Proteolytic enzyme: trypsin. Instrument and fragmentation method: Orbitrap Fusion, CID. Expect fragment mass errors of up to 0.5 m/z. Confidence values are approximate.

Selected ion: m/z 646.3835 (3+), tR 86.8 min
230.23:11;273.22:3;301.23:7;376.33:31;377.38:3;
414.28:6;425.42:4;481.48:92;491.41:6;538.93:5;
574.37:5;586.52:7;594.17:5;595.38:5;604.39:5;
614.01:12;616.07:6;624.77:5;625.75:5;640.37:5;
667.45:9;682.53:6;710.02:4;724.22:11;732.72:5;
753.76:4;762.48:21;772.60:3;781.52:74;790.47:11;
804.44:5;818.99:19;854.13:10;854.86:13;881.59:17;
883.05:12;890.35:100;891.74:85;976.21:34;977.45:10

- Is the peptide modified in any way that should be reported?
  Yes, the following: a TMT 6/10/11-plex tag on the N-terminus, carbamidomethylation on C3, a TMT 6/10/11-plex tag on K8 and a TMT 6/10/11-plex tag on K11.

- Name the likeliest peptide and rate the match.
  (tmt)-AIC(cam)SSIDK(tmt)LDK(tmt)
Confidence in the match: 99%
Other contenders: nothing close

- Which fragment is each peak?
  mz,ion
273.22,a1+
301.23,b1+
376.33,y1+
377.38,y1+ isotope
414.28,b2+
481.48,y4++
491.41,y2+
538.93,y5++
574.37,b3+
595.38,y6++
604.39,y3+
667.45,b8++
682.53,y8++
724.22,b9++
762.48,y9++
772.60,b10-H2O++
781.52,b10++
818.99,y10++

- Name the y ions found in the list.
  y1, y2, y3, y4, y5, y6, y8, y9 and y10.

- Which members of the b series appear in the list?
  b1, b2, b3, b8, b9 and b10.